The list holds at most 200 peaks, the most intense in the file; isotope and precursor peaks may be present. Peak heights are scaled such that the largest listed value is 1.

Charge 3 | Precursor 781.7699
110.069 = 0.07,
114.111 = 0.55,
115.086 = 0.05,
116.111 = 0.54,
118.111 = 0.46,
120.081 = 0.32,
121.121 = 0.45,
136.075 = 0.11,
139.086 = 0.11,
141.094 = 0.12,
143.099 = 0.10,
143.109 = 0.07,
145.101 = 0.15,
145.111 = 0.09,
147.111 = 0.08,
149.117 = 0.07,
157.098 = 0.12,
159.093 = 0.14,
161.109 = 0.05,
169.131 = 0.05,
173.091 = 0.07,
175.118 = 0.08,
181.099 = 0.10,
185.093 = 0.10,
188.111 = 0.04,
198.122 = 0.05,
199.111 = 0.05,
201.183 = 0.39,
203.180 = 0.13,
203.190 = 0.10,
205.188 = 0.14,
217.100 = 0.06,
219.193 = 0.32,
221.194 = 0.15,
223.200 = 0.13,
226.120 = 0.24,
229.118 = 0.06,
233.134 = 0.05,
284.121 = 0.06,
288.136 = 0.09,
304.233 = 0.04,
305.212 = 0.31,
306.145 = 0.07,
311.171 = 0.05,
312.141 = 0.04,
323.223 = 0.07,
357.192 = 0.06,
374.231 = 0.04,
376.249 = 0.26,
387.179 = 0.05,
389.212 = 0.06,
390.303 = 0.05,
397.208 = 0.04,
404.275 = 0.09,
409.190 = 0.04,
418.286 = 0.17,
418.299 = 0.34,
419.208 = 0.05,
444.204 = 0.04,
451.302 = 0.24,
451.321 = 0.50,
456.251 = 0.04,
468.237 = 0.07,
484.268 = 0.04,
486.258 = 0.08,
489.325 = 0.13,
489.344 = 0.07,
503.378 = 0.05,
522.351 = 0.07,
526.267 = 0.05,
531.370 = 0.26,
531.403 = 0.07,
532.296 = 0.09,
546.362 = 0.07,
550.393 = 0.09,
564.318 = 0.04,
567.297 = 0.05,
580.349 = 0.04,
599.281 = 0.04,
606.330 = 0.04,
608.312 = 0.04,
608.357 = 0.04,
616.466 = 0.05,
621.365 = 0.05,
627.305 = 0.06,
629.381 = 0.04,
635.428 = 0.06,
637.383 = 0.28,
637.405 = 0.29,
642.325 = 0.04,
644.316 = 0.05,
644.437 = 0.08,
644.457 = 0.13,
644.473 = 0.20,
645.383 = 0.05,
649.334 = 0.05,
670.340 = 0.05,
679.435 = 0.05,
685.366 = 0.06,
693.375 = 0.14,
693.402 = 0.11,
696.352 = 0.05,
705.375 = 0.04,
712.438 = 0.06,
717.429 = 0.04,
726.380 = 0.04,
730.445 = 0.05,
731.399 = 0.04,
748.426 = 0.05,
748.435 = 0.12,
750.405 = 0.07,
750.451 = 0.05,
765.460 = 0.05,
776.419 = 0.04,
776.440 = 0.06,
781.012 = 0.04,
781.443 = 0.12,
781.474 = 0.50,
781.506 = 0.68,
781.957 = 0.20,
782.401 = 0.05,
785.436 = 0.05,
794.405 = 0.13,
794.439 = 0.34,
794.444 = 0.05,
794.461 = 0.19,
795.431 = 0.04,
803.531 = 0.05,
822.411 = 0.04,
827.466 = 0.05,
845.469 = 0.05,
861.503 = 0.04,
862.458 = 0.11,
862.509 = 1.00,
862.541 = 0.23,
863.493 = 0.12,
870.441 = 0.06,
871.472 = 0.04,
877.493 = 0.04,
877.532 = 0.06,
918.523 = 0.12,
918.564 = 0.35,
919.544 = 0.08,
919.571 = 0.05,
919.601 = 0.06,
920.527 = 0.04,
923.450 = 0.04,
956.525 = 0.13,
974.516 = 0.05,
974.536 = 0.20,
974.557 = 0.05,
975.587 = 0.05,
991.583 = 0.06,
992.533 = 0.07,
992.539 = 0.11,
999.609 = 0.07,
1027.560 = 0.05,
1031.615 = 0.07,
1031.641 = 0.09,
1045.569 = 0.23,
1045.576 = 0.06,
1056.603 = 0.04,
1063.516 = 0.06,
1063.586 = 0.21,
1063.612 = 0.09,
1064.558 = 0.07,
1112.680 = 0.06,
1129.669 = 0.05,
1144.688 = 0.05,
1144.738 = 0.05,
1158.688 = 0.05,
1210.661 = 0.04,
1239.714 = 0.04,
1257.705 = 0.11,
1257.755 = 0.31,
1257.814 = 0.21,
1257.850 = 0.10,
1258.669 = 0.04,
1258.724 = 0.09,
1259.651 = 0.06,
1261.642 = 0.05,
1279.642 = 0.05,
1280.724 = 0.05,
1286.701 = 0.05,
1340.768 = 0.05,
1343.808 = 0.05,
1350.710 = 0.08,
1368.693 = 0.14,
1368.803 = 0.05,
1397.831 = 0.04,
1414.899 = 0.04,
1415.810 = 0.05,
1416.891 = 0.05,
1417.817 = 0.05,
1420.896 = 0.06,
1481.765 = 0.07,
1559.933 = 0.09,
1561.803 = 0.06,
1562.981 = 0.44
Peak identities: 451.321 (y1 +K(+304.21)) | 637.405 (y2 +W) | 765.460 (y3 +Q) | 862.509 (y4 +P) | 975.587 (y5 +L) | 1280.724 (y8 +FSA) | 376.249 (b1 +(+304.21)-A) | 489.325 (b2 +L) | 546.362 (b3 +G) | 693.402 (b4 +M(+15.99)) | 794.439 (b5 +T) | 992.539 (b7 +PT) | 1063.586 (b8 +A) | 1210.661 (b9 +F) | 1368.693 (b11 +SA) | 748.435 (y3-NH3) | 845.469 (y4-NH3) | 730.445 (b5-CH4SO) | 776.440 (b5-H2O) | 974.536 (b7-H2O) | 1045.569 (b8-H2O) | 1279.642 (b10-H2O) | 1350.710 (b11-H2O) | 288.136 (AFS-H2O internal) | 306.145 (AFS internal) | 159.093 (immonium W) | 305.212 (whole tag) | 114.111 (reporter ion) | 116.111 (reporter ion) | 118.111 (reporter ion) | 121.121 (reporter ion)
Shortlist:
  (+304.21)-ALGM(+15.99)TPTAFSALPQWK(+304.21): almost certain
Modified residues: an iTRAQ 8-plex tag on the N-terminus, oxidation on M4 and an iTRAQ 8-plex tag on K16; Calculated mass: 2342.2918 Da; Error: -1.7 ppm; Cleavages seen: 13 of 15; From protein: Villin-1 (VIL1, A0ABI7YPH3); Protein positions: 801-816; Organism: Felis catus

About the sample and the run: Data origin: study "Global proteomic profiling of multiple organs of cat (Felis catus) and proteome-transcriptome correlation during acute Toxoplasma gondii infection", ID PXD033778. Organism: Felis catus. Sample conditions: time: 7 days post-infection. Cleavage enzyme: trypsin. Data acquired on TripleTOF 5600.